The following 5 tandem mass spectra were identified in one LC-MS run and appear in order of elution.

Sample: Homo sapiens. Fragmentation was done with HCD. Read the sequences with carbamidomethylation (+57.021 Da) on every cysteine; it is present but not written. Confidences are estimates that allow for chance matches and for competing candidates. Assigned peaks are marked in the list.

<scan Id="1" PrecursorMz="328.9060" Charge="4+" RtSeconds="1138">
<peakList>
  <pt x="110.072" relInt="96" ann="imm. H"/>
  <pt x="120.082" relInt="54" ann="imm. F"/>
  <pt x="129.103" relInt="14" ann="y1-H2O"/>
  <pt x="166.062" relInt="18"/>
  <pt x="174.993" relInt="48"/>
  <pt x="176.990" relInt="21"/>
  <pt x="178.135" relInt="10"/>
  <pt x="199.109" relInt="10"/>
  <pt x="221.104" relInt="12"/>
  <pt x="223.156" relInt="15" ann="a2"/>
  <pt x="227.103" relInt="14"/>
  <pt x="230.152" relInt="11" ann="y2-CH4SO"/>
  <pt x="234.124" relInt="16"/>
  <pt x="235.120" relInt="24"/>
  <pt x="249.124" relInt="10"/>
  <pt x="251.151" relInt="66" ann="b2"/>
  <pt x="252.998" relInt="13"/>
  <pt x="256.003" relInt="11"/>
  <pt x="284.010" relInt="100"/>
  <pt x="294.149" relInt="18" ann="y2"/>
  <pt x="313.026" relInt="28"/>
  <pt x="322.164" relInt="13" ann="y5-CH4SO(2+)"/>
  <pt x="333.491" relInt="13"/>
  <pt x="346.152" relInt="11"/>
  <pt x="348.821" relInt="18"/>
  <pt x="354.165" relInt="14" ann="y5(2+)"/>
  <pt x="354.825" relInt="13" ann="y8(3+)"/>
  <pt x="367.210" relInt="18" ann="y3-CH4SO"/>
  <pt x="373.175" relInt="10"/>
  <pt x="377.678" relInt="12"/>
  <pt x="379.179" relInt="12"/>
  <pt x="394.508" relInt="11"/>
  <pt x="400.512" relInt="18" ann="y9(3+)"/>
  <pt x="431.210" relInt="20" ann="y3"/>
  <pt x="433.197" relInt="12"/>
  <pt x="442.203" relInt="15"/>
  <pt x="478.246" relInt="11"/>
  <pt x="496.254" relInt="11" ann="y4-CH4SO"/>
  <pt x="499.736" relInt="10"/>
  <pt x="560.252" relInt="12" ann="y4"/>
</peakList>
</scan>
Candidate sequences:
- LHPEEFEHM[Oxidation]K | 0.99

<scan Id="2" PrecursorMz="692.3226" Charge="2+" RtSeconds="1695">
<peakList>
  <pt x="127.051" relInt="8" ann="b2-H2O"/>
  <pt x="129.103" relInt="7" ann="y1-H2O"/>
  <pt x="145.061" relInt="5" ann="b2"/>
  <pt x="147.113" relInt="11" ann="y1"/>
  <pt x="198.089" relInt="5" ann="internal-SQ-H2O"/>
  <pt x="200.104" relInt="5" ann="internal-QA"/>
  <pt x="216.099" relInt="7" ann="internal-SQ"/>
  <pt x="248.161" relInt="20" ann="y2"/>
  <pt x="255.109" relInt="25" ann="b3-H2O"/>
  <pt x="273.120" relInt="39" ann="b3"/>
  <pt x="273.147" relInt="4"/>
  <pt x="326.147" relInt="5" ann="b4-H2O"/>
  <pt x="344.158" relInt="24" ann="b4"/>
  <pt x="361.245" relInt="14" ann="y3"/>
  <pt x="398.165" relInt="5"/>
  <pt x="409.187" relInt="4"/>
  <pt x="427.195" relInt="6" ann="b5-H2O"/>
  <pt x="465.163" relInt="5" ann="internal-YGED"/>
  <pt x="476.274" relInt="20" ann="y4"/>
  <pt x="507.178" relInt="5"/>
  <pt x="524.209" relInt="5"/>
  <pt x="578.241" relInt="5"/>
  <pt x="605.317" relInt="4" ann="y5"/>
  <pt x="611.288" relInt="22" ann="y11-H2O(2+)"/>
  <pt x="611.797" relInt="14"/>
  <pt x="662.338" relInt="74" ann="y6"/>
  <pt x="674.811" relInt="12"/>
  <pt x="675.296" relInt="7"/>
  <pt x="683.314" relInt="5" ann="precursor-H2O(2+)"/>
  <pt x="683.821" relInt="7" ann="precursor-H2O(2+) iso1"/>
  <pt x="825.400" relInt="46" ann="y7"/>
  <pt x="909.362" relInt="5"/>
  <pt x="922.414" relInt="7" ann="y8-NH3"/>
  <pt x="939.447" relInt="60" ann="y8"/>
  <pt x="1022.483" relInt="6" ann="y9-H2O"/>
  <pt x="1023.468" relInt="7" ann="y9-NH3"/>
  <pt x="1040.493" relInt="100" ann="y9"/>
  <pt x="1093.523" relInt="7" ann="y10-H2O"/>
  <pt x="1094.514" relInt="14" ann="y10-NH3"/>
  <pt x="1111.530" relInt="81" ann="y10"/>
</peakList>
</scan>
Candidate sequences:
- GSQATNYGEDLTK | 0.99

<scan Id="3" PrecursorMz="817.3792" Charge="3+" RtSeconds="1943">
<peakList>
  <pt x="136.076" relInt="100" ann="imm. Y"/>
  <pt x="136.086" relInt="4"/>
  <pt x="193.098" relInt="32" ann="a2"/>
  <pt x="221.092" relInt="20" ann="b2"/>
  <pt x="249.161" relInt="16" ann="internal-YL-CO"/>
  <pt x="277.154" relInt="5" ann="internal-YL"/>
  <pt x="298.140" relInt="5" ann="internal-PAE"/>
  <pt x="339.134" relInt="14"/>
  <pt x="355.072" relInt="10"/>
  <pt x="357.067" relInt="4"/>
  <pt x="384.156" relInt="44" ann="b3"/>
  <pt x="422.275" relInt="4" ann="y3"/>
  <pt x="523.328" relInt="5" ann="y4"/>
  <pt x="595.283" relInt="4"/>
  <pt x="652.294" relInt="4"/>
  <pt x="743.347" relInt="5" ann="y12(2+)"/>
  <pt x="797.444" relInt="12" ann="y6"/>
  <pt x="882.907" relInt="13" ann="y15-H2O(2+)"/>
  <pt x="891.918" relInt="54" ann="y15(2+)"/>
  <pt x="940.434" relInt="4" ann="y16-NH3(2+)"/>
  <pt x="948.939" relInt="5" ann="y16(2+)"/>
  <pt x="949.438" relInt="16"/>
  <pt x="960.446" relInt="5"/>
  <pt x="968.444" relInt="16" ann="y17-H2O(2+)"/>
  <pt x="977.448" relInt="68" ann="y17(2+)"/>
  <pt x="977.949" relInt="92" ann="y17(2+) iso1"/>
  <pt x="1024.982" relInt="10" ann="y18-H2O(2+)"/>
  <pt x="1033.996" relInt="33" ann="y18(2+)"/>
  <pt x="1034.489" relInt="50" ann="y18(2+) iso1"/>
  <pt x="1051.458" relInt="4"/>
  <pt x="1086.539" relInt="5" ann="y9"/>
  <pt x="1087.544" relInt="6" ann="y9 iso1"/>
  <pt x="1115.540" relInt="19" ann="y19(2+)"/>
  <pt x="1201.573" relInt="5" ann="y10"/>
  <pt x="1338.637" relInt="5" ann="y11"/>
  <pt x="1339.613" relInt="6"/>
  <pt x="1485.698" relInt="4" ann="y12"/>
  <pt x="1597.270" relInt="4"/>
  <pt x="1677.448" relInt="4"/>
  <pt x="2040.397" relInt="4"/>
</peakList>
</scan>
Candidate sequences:
- GYYLGNPAEFHDSSDHHTFKK | 0.99

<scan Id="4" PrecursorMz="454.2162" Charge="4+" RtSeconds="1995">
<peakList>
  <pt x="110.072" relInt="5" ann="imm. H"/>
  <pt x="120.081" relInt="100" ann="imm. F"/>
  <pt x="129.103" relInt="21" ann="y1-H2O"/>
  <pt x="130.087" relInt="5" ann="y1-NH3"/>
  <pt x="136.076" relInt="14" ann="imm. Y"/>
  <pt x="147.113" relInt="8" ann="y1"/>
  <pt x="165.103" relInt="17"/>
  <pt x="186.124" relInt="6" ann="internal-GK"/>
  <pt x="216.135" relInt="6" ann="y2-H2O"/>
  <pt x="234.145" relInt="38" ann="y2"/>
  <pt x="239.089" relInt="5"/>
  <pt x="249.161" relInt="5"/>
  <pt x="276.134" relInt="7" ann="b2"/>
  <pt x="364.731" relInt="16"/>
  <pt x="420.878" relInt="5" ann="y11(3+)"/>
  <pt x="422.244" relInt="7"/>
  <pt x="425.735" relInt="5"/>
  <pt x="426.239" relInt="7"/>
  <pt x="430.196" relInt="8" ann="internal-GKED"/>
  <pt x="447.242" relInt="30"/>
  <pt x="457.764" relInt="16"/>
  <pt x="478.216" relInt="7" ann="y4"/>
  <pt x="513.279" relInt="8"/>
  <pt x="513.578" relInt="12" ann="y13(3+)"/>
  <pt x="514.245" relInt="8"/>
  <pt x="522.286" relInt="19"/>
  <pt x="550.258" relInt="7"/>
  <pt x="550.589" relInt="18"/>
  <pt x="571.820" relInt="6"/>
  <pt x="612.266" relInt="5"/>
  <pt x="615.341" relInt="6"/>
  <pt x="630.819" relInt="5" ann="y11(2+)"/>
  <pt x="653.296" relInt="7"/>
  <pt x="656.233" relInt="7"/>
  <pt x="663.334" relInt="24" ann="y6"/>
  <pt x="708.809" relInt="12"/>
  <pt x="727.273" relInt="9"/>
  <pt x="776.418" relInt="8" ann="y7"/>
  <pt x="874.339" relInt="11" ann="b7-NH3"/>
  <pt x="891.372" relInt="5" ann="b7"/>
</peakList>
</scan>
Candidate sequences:
- FQYDHEAFLGKEDSK | 0.99

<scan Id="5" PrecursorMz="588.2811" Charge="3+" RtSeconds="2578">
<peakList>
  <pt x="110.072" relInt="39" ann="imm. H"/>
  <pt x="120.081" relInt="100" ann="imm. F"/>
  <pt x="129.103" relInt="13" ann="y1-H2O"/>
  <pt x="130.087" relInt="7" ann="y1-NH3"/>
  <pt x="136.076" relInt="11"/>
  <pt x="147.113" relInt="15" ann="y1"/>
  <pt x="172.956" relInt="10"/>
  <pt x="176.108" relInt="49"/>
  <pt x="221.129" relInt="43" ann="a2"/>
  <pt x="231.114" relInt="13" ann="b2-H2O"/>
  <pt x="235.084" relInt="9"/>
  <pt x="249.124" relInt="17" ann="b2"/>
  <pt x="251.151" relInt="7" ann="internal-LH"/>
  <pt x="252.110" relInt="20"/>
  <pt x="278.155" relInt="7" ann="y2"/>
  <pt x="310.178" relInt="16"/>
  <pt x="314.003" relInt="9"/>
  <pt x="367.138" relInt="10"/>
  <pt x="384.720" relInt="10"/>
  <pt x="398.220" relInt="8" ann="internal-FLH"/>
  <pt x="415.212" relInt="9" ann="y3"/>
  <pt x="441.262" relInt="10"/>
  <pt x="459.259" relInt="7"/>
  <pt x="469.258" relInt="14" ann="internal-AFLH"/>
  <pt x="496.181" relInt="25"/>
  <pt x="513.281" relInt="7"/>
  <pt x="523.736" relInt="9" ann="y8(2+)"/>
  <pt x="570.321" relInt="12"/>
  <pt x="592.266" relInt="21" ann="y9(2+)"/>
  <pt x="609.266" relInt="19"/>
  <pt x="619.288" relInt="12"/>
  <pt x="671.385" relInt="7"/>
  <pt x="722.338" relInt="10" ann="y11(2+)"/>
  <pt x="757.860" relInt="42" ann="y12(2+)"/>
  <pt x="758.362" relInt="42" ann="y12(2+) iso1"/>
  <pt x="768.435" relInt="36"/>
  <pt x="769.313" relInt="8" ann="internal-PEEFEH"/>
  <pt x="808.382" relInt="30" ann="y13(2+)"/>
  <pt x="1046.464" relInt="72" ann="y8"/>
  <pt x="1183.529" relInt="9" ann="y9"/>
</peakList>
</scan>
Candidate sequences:
- FTAFLHPEEFEHMK | 0.99